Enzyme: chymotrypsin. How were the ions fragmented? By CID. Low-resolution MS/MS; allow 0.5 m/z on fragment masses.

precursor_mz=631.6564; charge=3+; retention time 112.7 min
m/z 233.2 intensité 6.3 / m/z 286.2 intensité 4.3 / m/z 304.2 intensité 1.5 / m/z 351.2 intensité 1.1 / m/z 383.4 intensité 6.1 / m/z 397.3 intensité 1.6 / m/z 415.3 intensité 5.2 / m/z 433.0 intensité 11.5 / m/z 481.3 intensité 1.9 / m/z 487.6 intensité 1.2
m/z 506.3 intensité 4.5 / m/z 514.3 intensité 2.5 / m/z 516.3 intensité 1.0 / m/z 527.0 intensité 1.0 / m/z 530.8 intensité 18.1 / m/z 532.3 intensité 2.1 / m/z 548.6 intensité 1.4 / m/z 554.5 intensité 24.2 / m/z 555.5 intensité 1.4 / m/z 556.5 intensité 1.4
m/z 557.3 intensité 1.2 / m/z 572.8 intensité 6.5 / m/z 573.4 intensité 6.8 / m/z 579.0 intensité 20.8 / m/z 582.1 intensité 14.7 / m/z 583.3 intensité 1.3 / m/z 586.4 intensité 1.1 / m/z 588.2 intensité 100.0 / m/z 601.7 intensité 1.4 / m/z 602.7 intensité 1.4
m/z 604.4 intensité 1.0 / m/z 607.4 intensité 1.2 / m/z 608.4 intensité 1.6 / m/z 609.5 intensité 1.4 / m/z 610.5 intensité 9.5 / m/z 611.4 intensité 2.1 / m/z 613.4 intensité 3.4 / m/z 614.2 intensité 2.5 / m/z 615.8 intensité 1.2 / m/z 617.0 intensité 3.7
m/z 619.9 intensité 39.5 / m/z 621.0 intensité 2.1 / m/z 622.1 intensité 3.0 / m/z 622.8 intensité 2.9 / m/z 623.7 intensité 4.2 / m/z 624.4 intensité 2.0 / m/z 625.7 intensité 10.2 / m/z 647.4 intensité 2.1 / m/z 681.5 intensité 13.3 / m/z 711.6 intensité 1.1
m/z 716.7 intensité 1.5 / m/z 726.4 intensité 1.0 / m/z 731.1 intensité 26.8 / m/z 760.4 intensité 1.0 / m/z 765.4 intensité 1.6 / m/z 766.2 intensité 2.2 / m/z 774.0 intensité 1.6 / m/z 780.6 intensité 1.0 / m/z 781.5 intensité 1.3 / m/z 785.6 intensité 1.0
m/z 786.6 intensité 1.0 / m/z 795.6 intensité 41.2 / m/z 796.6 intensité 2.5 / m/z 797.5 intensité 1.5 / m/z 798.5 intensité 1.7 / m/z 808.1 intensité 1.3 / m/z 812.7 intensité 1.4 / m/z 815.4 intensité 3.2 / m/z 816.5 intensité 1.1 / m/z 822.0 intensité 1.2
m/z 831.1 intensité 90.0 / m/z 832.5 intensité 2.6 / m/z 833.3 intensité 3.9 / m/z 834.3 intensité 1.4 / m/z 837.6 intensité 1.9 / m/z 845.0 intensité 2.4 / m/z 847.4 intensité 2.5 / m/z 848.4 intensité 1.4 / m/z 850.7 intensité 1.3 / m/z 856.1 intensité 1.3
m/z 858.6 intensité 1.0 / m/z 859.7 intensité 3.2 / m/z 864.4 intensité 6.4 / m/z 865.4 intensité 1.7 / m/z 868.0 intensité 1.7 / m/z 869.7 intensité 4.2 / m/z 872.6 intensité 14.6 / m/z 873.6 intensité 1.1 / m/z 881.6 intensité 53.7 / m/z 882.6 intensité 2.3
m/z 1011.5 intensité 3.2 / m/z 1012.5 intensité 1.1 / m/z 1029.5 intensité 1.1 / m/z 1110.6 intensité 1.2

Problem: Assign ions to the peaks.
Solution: y2 at 233.2 | y3-H2O at 286.2 | b6^2 at 383.4 | b7^2 or y4 at 433.0 | y5-H2O at 514.3 | b9^2 or b13^3 at 530.8 | y5 at 532.3 | b14^3 at 554.5 | b15-H2O^3 at 582.1 | b15^3 at 588.2 | b10^2 at 623.7 | precursor-H2O^3 at 625.7 | y6 at 647.4 | b11^2 at 681.5 | b12^2 at 731.1 | b13^2 at 795.6 | y7-H2O at 815.4 | y7-H2O M+1 at 816.5 | b14^2 at 831.1 | y7 at 833.3 | y7 M+1 at 834.3 | b7-NH3 at 847.4 | b7-NH3 M+1 at 848.4 | b7 at 864.4 | b7 M+1 at 865.4 | b15-H2O^2 at 872.6 | b15^2 at 881.6 | y9-H2O at 1011.5 | y9-H2O M+1 at 1012.5

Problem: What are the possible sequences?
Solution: HNERLDVPVWDVEATL 0.99

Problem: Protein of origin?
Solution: Sulfhydryl oxidase 1 (QSOX1, O00391), residues 513 to 528.

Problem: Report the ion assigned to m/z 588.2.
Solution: Ion b15^3 is the peak at m/z 588.2: the first 15 residues (HNERLDVPVWDVEAT), charge 3+.

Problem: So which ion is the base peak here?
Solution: The peak at m/z 588.2 is assigned to b15^3, which represents the first 15 residues (HNERLDVPVWDVEAT), charge 3+.